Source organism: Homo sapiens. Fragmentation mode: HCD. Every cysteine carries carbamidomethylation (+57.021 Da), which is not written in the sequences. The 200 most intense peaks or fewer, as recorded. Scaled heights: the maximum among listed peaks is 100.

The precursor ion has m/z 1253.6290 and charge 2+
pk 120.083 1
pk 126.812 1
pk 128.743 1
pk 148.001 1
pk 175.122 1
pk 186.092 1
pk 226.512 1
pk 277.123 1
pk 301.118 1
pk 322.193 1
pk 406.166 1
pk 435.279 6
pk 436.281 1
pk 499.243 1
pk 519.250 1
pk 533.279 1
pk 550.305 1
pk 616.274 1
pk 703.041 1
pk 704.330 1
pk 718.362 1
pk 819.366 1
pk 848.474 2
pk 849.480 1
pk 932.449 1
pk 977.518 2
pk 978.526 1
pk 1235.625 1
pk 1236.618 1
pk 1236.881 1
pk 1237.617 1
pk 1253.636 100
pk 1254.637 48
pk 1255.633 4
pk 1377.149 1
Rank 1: (ac)-DFYTSITRARFEELNADLFR
Estimated probability: 90%
Chemical formula: C113H168N30O35; Mass error: +5.8 ppm; Backbone bonds with an ion: 6 of 19; Measured neutral mass: 2505.243 Da; Stretches of unproven order: D1-E12, L14-A16
Peak identities: immonium F 120.08; y1 175.12; int(NA) 186.09; a2 277.12; int(NAD) 301.12; y2 322.19; int(FEE) 406.17; y3 435.28; y3 13C 436.28; int(FEEL) 519.25; y4-NH3 533.28; y4 550.31; y6-NH3 718.36; y7 848.47; y7 13C 849.48; y8 977.52; y8 13C 978.53; b10-H2O 1235.63; b10-NH3 1236.62; b10-NH3 13C 1237.62; precursor(2+) 1253.64